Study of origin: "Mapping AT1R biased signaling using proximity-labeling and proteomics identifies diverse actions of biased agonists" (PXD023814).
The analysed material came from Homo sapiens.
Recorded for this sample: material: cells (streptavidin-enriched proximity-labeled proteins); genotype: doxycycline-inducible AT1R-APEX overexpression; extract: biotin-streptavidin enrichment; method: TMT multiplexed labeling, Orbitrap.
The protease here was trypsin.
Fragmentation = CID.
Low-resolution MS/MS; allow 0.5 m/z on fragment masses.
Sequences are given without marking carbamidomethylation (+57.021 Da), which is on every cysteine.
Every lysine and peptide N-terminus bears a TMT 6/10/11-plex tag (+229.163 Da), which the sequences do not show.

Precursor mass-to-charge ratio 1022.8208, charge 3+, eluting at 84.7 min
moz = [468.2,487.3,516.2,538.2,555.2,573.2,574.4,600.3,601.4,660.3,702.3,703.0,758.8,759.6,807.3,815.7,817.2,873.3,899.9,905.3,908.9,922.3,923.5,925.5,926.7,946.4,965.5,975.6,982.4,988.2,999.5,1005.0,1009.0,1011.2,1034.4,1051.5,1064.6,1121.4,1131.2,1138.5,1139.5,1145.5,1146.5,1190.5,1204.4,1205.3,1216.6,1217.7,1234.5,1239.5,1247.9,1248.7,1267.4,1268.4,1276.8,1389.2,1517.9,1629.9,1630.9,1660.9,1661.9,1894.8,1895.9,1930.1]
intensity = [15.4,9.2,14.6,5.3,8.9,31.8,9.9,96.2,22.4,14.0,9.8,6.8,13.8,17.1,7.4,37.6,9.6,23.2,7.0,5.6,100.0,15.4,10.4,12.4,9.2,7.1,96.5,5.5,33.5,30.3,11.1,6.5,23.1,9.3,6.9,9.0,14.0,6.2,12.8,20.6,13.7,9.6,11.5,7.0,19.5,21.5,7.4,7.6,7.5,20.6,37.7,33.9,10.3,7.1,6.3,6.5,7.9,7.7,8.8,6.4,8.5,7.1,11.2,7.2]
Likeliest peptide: EQLPPMSEDFLLDALSEDFSGPQNAS
Est. probability: 0.90
PTMs: only the fixed ones
Calculated monoisotopic mass: 3065.4379 Da
Precursor error: +0.9 ppm
Matched intensity: 50%
Organism: Homo sapiens
Measured neutral mass: 3065.441 Da
Peptide ends: one end was not made by the enzyme
Stretches of unproven order: E1-Q2, P4-M6, S7-L12, P22-S26
Interpreted peaks: 487.3 is b2; 516.2 is y5; 555.2 is y6-H2O; 573.2 is y6; 574.4 is y6 iso1; 600.3 is b3; 601.4 is b3 iso1; 660.3 is y7; 807.3 is y8; 873.3 is b13 2+; 905.3 is y9-NH3; 908.9 is b14 2+; 922.3 is y9; 923.5 is y9 iso1; 925.5 is b6; 926.7 is b6 iso1; 999.5 is b16-H2O 2+; 1034.4 is y10-NH3; 1051.5 is y10; 1138.5 is y11; 1139.5 is y11 iso1; 1204.4 is b19 2+; 1234.5 is y12-NH3; 1239.5 is b9-NH3; 1247.9 is b20 2+; 1629.9 is b12; 1630.9 is b12 iso1